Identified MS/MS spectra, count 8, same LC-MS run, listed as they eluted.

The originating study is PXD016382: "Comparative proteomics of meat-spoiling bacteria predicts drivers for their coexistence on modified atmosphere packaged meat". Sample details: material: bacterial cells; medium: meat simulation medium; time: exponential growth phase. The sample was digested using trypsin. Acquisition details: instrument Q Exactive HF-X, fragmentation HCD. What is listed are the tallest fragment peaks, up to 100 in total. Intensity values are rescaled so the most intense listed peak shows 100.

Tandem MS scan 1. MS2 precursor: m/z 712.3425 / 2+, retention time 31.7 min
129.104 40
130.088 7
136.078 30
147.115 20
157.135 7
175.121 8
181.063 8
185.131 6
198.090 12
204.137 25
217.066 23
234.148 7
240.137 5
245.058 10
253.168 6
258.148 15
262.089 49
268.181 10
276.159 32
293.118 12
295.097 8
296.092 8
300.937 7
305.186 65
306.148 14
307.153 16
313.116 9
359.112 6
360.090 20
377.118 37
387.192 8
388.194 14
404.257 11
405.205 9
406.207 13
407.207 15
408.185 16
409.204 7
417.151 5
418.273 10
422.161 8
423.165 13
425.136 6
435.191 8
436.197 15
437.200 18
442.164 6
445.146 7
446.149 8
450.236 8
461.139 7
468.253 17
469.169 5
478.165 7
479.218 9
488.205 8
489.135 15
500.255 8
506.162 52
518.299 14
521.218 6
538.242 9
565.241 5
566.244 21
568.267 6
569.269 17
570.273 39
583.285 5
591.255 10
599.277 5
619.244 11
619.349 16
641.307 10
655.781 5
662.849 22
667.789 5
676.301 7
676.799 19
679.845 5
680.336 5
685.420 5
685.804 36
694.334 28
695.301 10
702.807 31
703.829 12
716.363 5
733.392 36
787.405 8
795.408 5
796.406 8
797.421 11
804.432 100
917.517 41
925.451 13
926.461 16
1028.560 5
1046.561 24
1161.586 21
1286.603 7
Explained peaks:
- y1, 147.12
- y2, 204.14
- y3, 305.19
- y4, 404.26
- y5, 518.30
- y6, 619.35
- y7, 733.39
- y8, 804.43
- y9, 917.52
- y10, 1046.56
- y11, 1161.59
- b2, 262.09
- b3, 377.12
- b4, 506.16
- b5, 619.24
- y1-H2O, 129.10
- y1-NH3, 130.09
- y7-NH3, 716.36
- y8-NH3, 787.41
- b2-CH4SO, 198.09
- b3-CH4SO, 313.12
- b3-NH3, 360.09
- b4-CH4SO, 442.16
- b4-NH3, 489.14
- a4, 478.17
- a5, 591.26
- internal VTG-H2O, 240.14
- internal VTG, 258.15
Top hit: M[Oxidation]NDEIANTNVTGK via the M+1 peak
P(correct): 99%
Calculated monoisotopic mass: 1421.6457 Da; Backbone bonds with an ion: 11 of 12; Protein: Phosphate ABC transporter ATP-binding protein PstB (pstB, A0AAW9K3H2)

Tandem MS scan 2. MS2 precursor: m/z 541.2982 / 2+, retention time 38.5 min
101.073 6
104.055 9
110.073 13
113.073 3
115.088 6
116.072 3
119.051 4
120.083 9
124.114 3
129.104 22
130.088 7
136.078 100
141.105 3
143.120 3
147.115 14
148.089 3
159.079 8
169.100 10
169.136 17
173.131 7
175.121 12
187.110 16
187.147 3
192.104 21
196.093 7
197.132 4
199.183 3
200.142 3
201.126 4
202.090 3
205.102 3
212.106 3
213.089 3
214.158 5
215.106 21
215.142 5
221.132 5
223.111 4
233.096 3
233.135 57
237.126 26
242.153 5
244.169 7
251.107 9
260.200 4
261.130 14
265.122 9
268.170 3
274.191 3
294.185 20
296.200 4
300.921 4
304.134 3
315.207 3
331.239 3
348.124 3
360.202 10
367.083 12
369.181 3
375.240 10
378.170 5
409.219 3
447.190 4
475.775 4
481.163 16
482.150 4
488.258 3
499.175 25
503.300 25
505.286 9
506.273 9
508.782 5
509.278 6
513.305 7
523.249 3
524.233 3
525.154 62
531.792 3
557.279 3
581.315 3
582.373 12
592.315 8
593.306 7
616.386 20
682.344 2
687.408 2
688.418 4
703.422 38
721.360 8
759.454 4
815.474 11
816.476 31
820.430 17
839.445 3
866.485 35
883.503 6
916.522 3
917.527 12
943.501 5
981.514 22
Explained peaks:
- y1, 175.12
- y2, 274.19
- y3, 375.24
- y4, 503.30
- y5, 616.39
- y6, 703.42
- y7, 866.49
- y8, 981.51
- b2, 215.11
- b3, 378.17
- b4-H2O, 447.19
- a2, 187.11
- prec-H2O++, 531.79
- imm Q, 101.07
- imm Y, 136.08
Top hit: VDYSIQTVR via the M+1 peak
P(correct): 99%
Calculated monoisotopic mass: 1079.5611 Da; Backbone bonds with an ion: 8 of 8; Protein: MurR/RpiR family transcriptional regulator (RAK27_02160, A0AAW9K2C0)

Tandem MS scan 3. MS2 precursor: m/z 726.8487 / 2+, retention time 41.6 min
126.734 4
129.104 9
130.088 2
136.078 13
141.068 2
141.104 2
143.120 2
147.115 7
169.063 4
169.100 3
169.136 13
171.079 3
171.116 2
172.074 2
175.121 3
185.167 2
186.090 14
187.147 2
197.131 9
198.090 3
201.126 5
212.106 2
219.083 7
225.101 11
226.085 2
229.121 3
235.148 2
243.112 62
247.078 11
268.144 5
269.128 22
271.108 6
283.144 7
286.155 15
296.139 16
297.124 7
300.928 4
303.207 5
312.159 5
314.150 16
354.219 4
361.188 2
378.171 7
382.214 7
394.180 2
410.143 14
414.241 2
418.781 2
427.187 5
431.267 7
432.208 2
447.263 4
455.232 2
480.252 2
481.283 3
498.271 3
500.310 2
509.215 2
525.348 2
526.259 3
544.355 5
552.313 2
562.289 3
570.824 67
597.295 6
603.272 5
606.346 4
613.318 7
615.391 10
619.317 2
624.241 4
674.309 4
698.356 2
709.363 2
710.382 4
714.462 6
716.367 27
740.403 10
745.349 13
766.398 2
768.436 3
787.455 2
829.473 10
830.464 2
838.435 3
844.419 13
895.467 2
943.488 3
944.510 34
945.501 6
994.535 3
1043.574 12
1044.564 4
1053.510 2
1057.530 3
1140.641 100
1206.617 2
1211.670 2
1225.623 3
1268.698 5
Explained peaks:
- y1, 147.12
- y4, 447.26
- y5, 562.29
- y6, 619.32
- y7, 716.37
- y11, 1206.62
- b2, 247.08
- b3, 410.14
- b4, 509.22
- b5, 624.24
- y1-H2O, 129.10
- y1-NH3, 130.09
- y7-H2O, 698.36
- a2, 219.08
- imm Y, 136.08
Top hit: DMYVDIPGN[Deamidated]GKDK
P(correct): 90%
Calculated monoisotopic mass: 1451.6602 Da; Backbone bonds with an ion: 9 of 12; Protein: Regulatory protein MsrR (RAK27_04420, A0AAW9K3S3)

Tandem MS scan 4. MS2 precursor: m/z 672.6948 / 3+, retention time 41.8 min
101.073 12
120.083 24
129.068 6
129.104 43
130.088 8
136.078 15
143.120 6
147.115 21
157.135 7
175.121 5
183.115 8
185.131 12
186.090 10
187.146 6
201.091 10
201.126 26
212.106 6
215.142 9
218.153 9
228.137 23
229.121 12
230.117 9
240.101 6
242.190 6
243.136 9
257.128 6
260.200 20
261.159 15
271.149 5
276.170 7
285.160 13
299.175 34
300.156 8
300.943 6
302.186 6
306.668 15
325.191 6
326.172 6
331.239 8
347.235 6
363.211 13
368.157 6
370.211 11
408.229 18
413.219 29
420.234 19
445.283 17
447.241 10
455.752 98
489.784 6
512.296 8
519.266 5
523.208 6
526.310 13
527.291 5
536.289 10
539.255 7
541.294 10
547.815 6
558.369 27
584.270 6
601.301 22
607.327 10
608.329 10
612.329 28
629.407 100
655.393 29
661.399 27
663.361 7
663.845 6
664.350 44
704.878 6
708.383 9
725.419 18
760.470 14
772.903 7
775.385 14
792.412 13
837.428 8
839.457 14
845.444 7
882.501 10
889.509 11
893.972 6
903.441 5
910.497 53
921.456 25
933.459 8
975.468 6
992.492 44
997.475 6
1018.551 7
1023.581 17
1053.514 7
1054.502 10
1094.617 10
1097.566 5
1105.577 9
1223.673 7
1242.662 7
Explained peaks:
- y1, 147.12
- y2, 261.16
- y3, 408.23
- y4, 536.29
- y5, 607.33
- y6, 664.35
- y7, 792.41
- y8, 921.46
- y9, 992.49
- y10, 1105.58
- b4, 541.29
- b4++, 271.15
- b5, 612.33
- b5++, 306.67
- b6, 725.42
- b6++, 363.21
- b7, 839.46
- b7++, 420.23
- b8, 910.50
- b8++, 455.75
- b9, 1023.58
- b9++, 512.30
- b10, 1094.62
- b10++, 547.82
- b11, 1223.67
- b13++, 704.88
- y1-H2O, 129.10
- y1-NH3, 130.09
- y4-NH3, 519.27
- y7-NH3, 775.39
- y8-H2O, 903.44
- y9-NH3, 975.47
- b6-NH3, 708.38
- b8-NH3++, 447.24
- a8, 882.50
- internal GA, 129.07
- internal AL-CO, 157.14
- internal AL, 185.13
- internal NA, 186.09
- internal AE, 201.09
- internal LN, 228.14
- internal QQ, 257.13
- internal ALN, 299.18
- internal ALNA, 370.21
- imm Q, 101.07
- imm F, 120.08
- y5 isotope, 608.33
Top hit: RQQQALNALAEQGAQFNK via the M+1 peak
P(correct): 99%
Calculated monoisotopic mass: 2014.0344 Da; Backbone bonds with an ion: 14 of 17; Protein: Regulatory protein MsrR (RAK27_04420, A0AAW9K3S3)

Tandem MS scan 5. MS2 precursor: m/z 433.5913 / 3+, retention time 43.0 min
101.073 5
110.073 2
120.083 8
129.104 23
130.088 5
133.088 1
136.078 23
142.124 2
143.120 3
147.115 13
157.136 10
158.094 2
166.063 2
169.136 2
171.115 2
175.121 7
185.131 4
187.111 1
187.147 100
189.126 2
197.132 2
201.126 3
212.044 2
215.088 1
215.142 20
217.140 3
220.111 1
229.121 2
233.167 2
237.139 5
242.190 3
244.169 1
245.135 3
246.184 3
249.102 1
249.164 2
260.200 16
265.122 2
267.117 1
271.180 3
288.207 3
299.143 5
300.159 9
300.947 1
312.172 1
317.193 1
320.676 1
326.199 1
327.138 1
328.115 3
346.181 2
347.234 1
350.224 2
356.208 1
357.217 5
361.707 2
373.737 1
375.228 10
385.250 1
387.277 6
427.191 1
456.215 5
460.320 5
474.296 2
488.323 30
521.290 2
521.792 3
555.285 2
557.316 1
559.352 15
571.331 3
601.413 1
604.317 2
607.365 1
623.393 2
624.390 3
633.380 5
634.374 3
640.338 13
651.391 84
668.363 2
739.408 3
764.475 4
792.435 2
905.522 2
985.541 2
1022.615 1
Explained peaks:
- y1, 147.12
- y2, 260.20
- y3, 375.23
- y5, 559.35
- y9, 985.54
- y10++, 557.32
- b2, 185.13
- b6, 640.34
- b6++, 320.68
- b7, 739.41
- y1-H2O, 129.10
- y1-NH3, 130.09
- y2-H2O, 242.19
- y3-H2O, 357.22
- b4-NH3++, 197.13
- b8-H2O, 792.44
- b9-H2O, 905.52
- a2, 157.14
Top hit: ALKPDDVAIDIK via the M+1 peak
P(correct): 99%
Calculated monoisotopic mass: 1296.7289 Da; Backbone bonds with an ion: 7 of 11; Protein: NAD(P)-dependent alcohol dehydrogenase (RAK27_17310, A0AAW9KB76)

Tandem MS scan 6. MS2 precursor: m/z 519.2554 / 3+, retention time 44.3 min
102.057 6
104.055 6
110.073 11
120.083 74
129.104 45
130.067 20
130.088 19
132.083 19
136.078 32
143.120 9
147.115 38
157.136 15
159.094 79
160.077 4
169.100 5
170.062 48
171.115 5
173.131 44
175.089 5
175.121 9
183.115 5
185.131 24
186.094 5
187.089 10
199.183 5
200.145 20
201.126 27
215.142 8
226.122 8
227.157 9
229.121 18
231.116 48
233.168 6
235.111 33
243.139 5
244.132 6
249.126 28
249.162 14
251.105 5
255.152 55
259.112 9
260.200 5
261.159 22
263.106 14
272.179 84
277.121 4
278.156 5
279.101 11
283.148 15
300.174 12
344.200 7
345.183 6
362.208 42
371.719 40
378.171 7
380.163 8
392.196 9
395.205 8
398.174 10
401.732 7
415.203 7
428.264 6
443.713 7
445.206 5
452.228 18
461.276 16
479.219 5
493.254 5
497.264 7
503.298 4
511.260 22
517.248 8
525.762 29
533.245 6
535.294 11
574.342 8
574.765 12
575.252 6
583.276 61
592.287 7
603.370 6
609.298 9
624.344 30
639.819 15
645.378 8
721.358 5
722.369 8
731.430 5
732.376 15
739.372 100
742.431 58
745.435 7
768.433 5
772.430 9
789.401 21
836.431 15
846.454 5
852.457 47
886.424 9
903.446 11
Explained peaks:
- y1, 147.12
- y2, 278.16
- y3, 392.20
- y6, 732.38
- y7, 789.40
- y7++, 395.21
- y8, 903.45
- y8++, 452.23
- y9++, 525.76
- y10++, 583.28
- y11++, 639.82
- b2, 277.12
- y1-H2O, 129.10
- y1-NH3, 130.09
- y8-NH3, 886.42
- y8-NH3++, 443.71
- y9-NH3++, 517.25
- y10-NH3++, 574.77
- b2-H2O, 259.11
- a1, 102.06
- a2, 249.13
- a3, 362.21
- imm M, 104.06
- imm F, 120.08
Top hit: EFIDFNGPDKNMK via the M+1 peak
P(correct): 99%
Calculated monoisotopic mass: 1553.7184 Da; Backbone bonds with an ion: 9 of 12; Protein: DUF1269 domain-containing protein (RAK27_15400, A0AAW9K2E5)

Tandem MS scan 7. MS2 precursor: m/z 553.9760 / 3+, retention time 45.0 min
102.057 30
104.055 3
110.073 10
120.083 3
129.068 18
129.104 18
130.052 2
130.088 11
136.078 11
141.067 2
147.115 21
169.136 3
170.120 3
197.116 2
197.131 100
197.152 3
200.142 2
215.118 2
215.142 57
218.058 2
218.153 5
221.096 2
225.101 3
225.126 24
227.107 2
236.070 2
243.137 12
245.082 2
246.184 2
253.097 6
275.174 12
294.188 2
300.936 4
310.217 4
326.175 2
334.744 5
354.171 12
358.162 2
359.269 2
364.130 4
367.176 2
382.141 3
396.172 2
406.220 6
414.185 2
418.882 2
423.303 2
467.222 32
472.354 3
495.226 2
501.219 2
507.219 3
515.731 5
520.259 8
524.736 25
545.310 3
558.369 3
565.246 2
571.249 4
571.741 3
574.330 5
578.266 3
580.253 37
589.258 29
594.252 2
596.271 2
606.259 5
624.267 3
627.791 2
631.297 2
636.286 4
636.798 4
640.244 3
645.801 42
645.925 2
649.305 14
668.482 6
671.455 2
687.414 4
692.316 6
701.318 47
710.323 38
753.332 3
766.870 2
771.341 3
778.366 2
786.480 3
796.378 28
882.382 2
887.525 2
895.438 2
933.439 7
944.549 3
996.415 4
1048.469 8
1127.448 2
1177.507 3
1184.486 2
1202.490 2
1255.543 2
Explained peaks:
- y1, 147.12
- y2, 246.18
- y3, 359.27
- y4, 472.35
- y6, 668.48
- y6++, 334.74
- b4, 565.25
- b5, 636.29
- b6++, 367.18
- y1-H2O, 129.10
- y1-NH3, 130.09
- b6-H2O++, 358.16
- imm E, 102.06
- imm H, 110.07
- imm Y, 136.08
Top hit: YTHYAPEEPVILVK via the M+1 peak
P(correct): 90%
Calculated monoisotopic mass: 1657.8716 Da; Backbone bonds with an ion: 8 of 13; Protein: Threonylcarbamoyl-AMP synthase (RAK27_01250, A0AAW9JRR7)

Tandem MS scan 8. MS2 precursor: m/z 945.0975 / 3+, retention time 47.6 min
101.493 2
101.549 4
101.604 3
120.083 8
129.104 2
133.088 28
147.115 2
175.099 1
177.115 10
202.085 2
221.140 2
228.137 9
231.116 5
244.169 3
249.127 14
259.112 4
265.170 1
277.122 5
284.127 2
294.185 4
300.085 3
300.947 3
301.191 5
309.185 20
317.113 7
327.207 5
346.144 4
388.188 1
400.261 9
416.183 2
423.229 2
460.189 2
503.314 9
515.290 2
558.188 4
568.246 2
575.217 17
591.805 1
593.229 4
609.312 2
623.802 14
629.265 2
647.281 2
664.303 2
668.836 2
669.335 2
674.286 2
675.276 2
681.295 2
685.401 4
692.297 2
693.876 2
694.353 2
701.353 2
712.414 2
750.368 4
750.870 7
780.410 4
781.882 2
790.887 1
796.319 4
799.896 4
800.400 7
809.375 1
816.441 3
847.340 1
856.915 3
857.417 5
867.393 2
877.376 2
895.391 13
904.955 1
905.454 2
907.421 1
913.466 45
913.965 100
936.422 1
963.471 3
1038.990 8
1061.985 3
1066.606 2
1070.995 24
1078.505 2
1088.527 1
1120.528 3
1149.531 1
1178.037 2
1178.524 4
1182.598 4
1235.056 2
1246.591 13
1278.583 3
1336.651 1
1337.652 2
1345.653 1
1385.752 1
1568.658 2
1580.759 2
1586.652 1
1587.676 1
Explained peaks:
- y1, 147.12
- y2, 244.17
- y3, 301.19
- y4, 400.26
- y5, 515.29
- y7, 685.40
- y8, 816.44
- y9, 963.47
- y10, 1078.51
- y11, 1149.53
- y12, 1246.59
- y12++, 623.80
- y13, 1345.65
- y17++, 907.42
- y20++, 1071.00
- y21++, 1120.53
- y22++, 1178.04
- y23++, 1235.06
- y24++, 1278.58
- b2, 277.12
- b5, 593.23
- b6, 692.30
- y1-H2O, 129.10
- y12-CH4SO, 1182.60
- y12-CH4SO++, 591.81
- y20-CH4SO++, 1038.99
- y20-H2O++, 1061.99
- y21-CH4SO++, 1088.53
- b2-H2O, 259.11
- b3-H2O, 346.14
- b4-H2O, 460.19
- b5-H2O, 575.22
- b6-H2O, 674.29
- b6-NH3, 675.28
- b14-H2O, 1568.66
- a2, 249.13
- a6, 664.30
- internal PAD, 284.13
- internal SND, 317.11
- internal SNDV, 416.18
- internal PTETHD, 681.30
- imm F, 120.08
Top hit: EFSNDVPTETHDDVPADM[Oxidation]MGLDVGPK via the M+1 peak
P(correct): 95%
Competing matches: EFSNDVPTETHDDVPADMM[Oxidation]GLDVGPK via the M+1 peak (confidence 5%)
Calculated monoisotopic mass: 2831.2266 Da; Backbone bonds with an ion: 18 of 25; Protein: Phosphoglycerate kinase (pgk, A0AAW9JT32)